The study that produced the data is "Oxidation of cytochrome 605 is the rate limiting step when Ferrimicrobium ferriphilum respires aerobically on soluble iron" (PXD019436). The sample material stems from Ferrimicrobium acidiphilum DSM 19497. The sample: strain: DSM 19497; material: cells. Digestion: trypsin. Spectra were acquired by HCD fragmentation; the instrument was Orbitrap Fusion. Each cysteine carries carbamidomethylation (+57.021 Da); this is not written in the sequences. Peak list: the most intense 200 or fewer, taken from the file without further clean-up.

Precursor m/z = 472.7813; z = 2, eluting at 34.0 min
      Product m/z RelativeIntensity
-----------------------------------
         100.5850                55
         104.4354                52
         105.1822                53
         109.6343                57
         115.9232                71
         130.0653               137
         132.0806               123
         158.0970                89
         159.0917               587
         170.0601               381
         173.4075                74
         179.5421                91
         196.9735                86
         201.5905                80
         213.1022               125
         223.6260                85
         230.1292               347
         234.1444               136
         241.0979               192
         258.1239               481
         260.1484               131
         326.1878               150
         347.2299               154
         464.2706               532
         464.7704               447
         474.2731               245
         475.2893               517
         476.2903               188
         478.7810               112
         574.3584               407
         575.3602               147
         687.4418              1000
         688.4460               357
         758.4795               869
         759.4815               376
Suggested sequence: WALVGALSK
Confidence in the match: 0.99
Also possible: none
Mods: none; Explained intensity: 73%; Backbone bonds with an ion: 6 of 8; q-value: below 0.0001; Protein's organism: Ferrimicrobium acidiphilum; Measured neutral mass: 943.548 Da
Matched peaks: 159.09 imm(W), 230.13 a2, 234.14 y2, 258.12 b2, 347.23 y3, 464.27 p-NH3 2+, 464.77 p-NH3 2+ isotope, 475.29 y5, 476.29 y5 isotope, 574.36 y6, 575.36 y6 isotope, 687.44 y7, 688.45 y7 isotope, 758.48 y8, 759.48 y8 isotope